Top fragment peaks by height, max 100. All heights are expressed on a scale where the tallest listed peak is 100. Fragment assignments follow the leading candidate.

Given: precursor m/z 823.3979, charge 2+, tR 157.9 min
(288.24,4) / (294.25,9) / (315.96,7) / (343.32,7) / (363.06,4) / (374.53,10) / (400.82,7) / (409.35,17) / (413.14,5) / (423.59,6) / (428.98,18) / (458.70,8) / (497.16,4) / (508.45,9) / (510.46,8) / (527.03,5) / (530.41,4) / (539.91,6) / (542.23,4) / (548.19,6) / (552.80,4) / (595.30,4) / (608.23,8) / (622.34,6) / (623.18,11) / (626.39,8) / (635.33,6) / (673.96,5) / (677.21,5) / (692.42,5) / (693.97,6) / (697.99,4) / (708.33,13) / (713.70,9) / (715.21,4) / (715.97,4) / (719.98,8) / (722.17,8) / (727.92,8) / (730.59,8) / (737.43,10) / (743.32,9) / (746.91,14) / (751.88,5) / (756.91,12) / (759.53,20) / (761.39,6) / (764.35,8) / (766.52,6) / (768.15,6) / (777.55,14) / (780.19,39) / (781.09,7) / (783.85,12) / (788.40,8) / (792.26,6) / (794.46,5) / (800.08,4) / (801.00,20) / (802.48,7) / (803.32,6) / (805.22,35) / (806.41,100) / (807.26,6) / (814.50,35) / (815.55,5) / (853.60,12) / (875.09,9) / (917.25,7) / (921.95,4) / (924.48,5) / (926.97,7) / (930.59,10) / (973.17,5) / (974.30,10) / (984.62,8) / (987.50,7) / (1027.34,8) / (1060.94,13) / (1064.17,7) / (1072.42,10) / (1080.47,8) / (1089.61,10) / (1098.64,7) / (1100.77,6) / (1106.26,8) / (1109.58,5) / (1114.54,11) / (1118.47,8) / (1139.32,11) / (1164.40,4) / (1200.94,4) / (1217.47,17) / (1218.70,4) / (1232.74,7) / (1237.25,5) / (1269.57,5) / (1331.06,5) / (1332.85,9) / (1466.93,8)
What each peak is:
* 294.25 = y2 +LR[+6.0201]
* 409.35 = y3 +D
* 788.40 = y6 +FTM
* 917.25 = y7 +E
* 974.30 = y8 +G
* 1089.61 = y9 +D
* 1217.47 = y10 +Q
* 722.17 = y12++ +LL
* 315.96 = b3 +DSL
* 428.98 = b4 +L
* 623.18 = y5-H2O
* 1072.42 = y9-NH3
* 756.91 = y13-H2O++
* 987.50 = b9-H2O
* 814.50 = p-H2O++
Peptide matches:
#1 DSLLQDGEFTMDLR[+6.0201], probability 99%
Molecular formula: C63[13C]6H110N18O26S
Monoisotopic mass: 1644.7761 Da
Share of listed intensity explained: 19%
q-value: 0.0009
From protein: Profilin-1 (Pfn1, P62962)
Residues: 76-89
Species: Mus musculus
Observed mass: 1644.781 Da
Order not fixed by the main ion series: D1-S2, F9-M11, L13-R14

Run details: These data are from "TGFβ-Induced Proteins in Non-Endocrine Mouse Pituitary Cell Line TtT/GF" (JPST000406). Taxonomy: Mus musculus. Sample details: strain: TtT/GF; material: cultured cells; silac mix: vehicle (light) and SB431542 TGFβ receptor I inhibitor (heavy); fraction: fraction 1. Digestion protease: trypsin. The measurements were made on LTQ Orbitrap. Fragment m/z values are accurate only to about 0.5.